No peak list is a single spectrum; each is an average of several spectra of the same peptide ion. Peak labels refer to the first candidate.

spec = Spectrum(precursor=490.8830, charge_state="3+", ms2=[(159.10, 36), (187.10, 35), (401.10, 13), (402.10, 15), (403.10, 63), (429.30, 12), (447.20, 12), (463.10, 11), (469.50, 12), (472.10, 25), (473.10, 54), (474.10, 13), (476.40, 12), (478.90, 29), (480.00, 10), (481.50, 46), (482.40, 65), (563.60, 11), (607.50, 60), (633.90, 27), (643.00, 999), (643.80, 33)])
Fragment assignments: 607.50 y10++, 643.00 y11++ +A, 187.10 b2 +SV, 633.90 y11-H2O++, 159.10 a2
Top candidate: SVASDDEDAYDKR
Confidence in the match: high, 90%
Mods: none
Formula: C59H91N17O27
Calculated monoisotopic mass: 1469.6270 Da
Intensity explained: 73%
Bonds covered: 2 of 12
Taxon: Schizosaccharomyces pombe
Stretches of unproven order: S1-V2, S4-R13

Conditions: The sample is from Schizosaccharomyces pombe. MS/MS fragmentation: CID. Fragment m/z values are accurate only to about 0.5.